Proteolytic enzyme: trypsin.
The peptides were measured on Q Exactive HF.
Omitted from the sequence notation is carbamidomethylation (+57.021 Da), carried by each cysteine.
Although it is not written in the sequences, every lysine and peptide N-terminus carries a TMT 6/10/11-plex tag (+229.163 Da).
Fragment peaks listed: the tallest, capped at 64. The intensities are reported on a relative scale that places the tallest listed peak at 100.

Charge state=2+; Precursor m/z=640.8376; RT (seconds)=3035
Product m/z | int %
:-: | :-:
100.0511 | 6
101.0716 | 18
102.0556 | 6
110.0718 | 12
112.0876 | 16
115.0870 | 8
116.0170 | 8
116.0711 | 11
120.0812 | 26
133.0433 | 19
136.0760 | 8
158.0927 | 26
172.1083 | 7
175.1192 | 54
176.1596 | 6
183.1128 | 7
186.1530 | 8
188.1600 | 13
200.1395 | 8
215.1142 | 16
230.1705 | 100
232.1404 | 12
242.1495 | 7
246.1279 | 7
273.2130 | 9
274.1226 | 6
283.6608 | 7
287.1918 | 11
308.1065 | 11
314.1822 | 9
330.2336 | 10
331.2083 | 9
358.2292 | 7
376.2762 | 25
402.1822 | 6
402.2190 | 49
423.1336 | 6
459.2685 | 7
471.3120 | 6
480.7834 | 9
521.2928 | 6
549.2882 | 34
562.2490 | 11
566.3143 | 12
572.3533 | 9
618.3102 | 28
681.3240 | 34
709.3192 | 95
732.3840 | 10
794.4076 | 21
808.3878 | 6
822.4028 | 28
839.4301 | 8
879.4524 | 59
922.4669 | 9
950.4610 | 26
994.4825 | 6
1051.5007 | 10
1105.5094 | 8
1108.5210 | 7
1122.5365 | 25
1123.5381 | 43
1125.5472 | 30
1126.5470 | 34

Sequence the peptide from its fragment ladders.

The 2+ precursor at m/z 640.8376 corresponds to a neutral mass of 1279.661 Da.

Take water plus a proton (19.018) as the start and read the y series from the C-terminus:
y1 175.1192: +156.1014 = R
y2 232.1404: +57.0212 = G
y3 331.2083: +99.0679 = V
y4 459.2685: +128.0602 = Q
y5 572.3533: +113.0848 = L/I
y6 732.3840: +160.0307 = C(+57.02)
y7 879.4524: +147.0684 = F
y8 994.4825: +115.0301 = D
From the last y ion up to MH+: 286.19 = G with the terminal +229.16

We read the b series from the N-terminus, starting from a proton (1.007):
b1 287.1918: +286.1845 = G with the terminal +229.16
b2 402.2190: +115.0272 = D
b3 549.2882: +147.0692 = F
b4 709.3192: +160.0310 = C(+57.02)
b5 822.4028: +113.0836 = L/I
b6 950.4610: +128.0582 = Q
Step from the last b ion to MH+ less water: 312.20 = perhaps R + R

The spectrum matches GDFCIQVGR, whose calculated mass is 1279.655 Da. Telling L from I takes more than these masses.

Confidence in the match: 99%
Peak identities: 101.0716 is Q immonium; 112.0876 is R-NH3 immonium; 120.0812 is F immonium; 133.0433 is C(cam) immonium; 158.0927 is y1-NH3; 175.1192 is y1; 215.1142 is y2-NH3; 230.1705 is tag ion; 232.1404 is y2; 242.1495 is internal IQ; 246.1279 is internal CI-CO; 274.1226 is internal CI; 287.1918 is b1; 308.1065 is internal FC; 314.1822 is y3-NH3; 331.2083 is y3; 402.1822 is internal CIQ; 402.2190 is b2; 423.1336 is internal DFC; 459.2685 is y4; 521.2928 is a3; 549.2882 is b3; 572.3533 is y5; 681.3240 is a4; 709.3192 is b4; 732.3840 is y6; 794.4076 is a5; 822.4028 is b5; 879.4524 is y7; 922.4669 is a6; 950.4610 is b6; 994.4825 is y8